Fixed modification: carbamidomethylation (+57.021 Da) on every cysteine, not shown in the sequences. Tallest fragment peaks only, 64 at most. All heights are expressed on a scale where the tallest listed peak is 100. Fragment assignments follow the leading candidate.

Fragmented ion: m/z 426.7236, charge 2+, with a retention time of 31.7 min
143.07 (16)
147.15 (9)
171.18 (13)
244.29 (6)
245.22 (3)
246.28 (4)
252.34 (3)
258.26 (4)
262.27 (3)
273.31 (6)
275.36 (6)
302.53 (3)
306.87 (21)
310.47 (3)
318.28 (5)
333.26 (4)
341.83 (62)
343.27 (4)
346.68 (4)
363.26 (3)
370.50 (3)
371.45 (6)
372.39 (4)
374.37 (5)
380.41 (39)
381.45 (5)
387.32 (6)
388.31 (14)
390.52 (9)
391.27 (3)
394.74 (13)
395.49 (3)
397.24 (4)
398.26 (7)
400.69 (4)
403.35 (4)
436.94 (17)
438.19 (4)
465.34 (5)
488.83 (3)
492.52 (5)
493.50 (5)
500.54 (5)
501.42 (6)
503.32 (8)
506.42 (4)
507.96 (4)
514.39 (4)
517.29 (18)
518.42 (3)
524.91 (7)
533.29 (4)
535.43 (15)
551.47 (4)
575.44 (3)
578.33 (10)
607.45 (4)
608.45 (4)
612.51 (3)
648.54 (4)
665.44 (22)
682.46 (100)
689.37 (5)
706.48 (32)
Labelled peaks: y1 = 147.15; y2 = 275.36; y3 = 388.31; y4 = 535.43; y5 = 682.46; y5++ = 341.83; b2 = 171.18; b3 = 318.28; b4 = 465.34; b5 = 578.33; b6 = 706.48; y2-NH3 = 258.26; y5-NH3 = 665.44; b6-NH3 = 689.37; a2 = 143.07
Proposed peptides:
1. GLFM(+15.99)LQK - 0.99
Mods: oxidation on M4
Chemical formula: C39H65N9O10S
Monoisotopic mass: 851.4575 Da
Error: -29.1 ppm
Cleavages seen: 5 of 6
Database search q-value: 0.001
Source protein: Myeloid cell nuclear differentiation antigen (MNDA, P41218)
Location: 323-329
Organism: Homo sapiens
Precursor neutral mass: 851.433 Da
Termini: one end was not made by the enzyme
Stretches of unproven order: G1-L2

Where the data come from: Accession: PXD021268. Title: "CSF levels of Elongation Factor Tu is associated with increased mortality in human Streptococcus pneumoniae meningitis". The sample was prepared from Homo sapiens. Sample conditions: material: cerebrospinal fluid; clinical group: pneumococcal meningitis; time: hospital admission, before antibiotics. Protease: trypsin. Instrument used: LTQ Orbitrap. Fragmentation used: CID. The fragment scans are low resolution (about ±0.5 m/z).